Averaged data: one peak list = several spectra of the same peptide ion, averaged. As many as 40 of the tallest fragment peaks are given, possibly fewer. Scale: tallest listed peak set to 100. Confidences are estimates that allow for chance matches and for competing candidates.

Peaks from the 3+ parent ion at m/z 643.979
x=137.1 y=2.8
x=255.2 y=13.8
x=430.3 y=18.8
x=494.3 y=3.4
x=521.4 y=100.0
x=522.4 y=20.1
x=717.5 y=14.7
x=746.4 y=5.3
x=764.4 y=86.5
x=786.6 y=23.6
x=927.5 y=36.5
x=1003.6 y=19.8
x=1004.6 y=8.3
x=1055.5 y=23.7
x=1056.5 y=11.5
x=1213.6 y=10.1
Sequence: AHNVVPVSAAGYSSC[Carbamidomethyl]SAPR (fairly high)
Share of listed intensity explained: 97%
Ion assignments:
x=137.1 y=2.8 n/a
x=255.2 y=13.8 y2-17
x=430.3 y=18.8 y4
x=494.3 y=3.4 n/a
x=521.4 y=100.0 b5
x=522.4 y=20.1 b5 M+1
x=717.5 y=14.7 b7
x=746.4 y=5.3 n/a
x=764.4 y=86.5 y7
x=786.6 y=23.6 b8-18
x=927.5 y=36.5 y8
x=1003.6 y=19.8 b11
x=1004.6 y=8.3 b11 M+1
x=1055.5 y=23.7 y10
x=1056.5 y=11.5 y10 M+1
x=1213.6 y=10.1 y12

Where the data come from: The sample under study is from Zea mays. Fragmentation used: HCD. The fragment scans are low resolution (about ±0.5 m/z).